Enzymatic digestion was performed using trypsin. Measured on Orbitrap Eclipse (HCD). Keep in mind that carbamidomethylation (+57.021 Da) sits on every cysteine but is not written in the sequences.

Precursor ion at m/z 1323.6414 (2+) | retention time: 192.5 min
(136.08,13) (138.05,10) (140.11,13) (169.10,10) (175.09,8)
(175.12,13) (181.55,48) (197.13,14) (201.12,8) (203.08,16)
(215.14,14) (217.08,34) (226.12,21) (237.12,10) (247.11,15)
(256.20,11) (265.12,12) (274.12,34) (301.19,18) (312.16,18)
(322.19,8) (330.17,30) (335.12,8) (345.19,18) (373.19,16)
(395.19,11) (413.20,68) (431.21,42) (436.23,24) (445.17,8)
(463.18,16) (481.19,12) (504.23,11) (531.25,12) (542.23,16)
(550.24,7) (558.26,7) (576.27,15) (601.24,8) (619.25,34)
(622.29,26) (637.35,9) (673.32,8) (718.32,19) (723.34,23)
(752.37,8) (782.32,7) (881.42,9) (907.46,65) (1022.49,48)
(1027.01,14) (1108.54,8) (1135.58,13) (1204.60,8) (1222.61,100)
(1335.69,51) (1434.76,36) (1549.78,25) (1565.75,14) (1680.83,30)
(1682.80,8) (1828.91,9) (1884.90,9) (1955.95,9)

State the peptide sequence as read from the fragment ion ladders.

The 2+ precursor at m/z 1323.6414 corresponds to a neutral mass of 2645.268 Da.

The y series goes from the C-terminus, and its starting value is water plus a proton (19.018):
y1 175.12: +156.10 = R
y2 322.19: +147.07 = F
y3 436.23: +114.04 = N
y ion 622.29: +186.06 = perhaps W, or A + D, or E + G (order unknown)
y ion 723.34: +101.05 = T
y ion 907.46: +184.12 = perhaps A + L/I (order unknown)
y ion 1022.49: +115.03 = D
y ion 1135.58: +113.09 = L/I
y ion 1222.61: +87.03 = S
y ion 1335.69: +113.08 = L/I
y ion 1434.76: +99.07 = V
y ion 1549.78: +115.02 = D
y ion 1680.83: +131.05 = M
y ion 1884.90: +204.07 = perhaps F + G, or G + M(+15.99) (order unknown)
y ion 1955.95: +71.05 = A
Last y -> MH+ (whole peptide): 690.33 = an unresolved gap

Start at 1.007 (a proton) and follow the b series from the N-terminus:
b2 217.08: +216.07 = perhaps D + T, or E + S (order unknown)
b3 330.17: +113.09 = L/I
b4 431.21: +101.04 = T

b 431.21 plus y 1955.95 differs from the neutral mass plus two protons by 260.12 = perhaps L/I + M(+15.99), or P + Y (order unknown)

That gives [216.07]LT[260.12]A[204.07]MDVLSLD[184.12]T[186.06]NFR; these steps do not settle the rest. I and L are not distinguished.

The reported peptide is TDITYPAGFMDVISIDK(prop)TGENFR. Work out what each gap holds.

TD accounts for the 216.07 gap (calc. 216.075).
YP accounts for the 260.12 gap (calc. 260.116).
GF accounts for the 204.07 gap (calc. 204.090).
K(prop) accounts for the 184.12 gap (calc. 184.121).
GE accounts for the 186.06 gap (calc. 186.064).
Total: 2645.268 Da calculated, 2645.268 Da from the precursor.

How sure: 90%
Peaks accounted for:
ion	m/z
y10	1222.61
b4-H2O	413.20
y7	907.46
y11	1335.69
y8	1022.49
b4	431.21
y12	1434.76
b2	217.08
int(PAGFMD)	619.25
y14	1680.83
b3	330.17
y5	622.29
y13	1549.78
y3	436.23
y6	723.34
int(PAG)	226.12
b3-H2O	312.16
int(PAGF)	373.19
int(TY-H2O)	247.11
b5-H2O	576.27
y18^2	1027.01
int(IT-H2O)	197.13
int(IT)	215.14
y9	1135.58
imm. Y	136.08
y1	175.12
int(TY)	265.12
int(PAGFM)	504.23
int(TY-CO)	237.12
int(PA)	169.10
y16	1884.90
y17	1955.95
y10-H2O	1204.60
y2	322.19
y19^2	1108.54
b6-H2O	673.32
int(IS)	201.12